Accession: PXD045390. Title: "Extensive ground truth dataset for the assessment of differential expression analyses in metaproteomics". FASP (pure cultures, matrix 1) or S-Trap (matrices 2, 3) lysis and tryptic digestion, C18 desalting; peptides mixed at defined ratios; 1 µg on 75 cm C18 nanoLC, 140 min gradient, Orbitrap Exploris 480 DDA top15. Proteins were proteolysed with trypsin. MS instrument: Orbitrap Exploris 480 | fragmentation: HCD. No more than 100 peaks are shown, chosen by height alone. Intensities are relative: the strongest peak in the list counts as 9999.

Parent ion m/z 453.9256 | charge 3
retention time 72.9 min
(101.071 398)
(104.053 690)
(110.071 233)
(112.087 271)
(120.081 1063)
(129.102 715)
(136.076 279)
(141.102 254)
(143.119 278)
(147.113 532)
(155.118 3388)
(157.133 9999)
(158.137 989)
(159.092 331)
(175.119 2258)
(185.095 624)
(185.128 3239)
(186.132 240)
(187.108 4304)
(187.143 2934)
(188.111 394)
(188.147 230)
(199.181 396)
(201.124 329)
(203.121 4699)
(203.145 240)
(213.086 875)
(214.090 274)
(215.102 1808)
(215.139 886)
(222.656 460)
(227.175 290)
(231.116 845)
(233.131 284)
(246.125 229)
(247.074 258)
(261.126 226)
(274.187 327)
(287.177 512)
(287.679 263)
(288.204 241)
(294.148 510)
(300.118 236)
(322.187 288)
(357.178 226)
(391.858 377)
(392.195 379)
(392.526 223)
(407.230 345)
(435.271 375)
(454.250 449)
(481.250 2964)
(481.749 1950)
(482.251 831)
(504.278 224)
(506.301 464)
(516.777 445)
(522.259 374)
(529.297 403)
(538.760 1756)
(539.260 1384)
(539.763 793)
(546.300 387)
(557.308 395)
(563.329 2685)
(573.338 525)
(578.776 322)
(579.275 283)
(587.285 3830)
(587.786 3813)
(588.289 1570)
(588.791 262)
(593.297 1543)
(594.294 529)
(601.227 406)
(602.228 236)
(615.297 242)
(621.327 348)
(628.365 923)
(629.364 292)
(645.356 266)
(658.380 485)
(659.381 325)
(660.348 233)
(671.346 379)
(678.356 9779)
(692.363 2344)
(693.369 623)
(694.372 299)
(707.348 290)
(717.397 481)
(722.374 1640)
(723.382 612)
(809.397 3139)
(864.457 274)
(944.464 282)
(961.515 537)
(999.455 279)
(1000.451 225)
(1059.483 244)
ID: TLIAPFDKAEVR
Reliability: 0.90
Lower-ranked matches: none close
Formula: C62H102N16O18
Error: -0.6 ppm
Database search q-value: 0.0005
Precursor neutral mass: 1358.755 Da
Specificity: one end was not made by the enzyme
Order not shown by the fragments: T1-L2, D7-E10
Assignments:
112.087	imm. R-NH3
120.081	imm. F
175.119	y(1)
187.143	a(2)
188.147	a(2) iso1
215.139	b(2)
274.187	y(2)
481.250	y(8)++
481.749	y(8)++ iso1
482.251	y(8)++ iso2
516.777	y(9)++
717.397	y(6)
864.457	y(7)
961.515	y(8)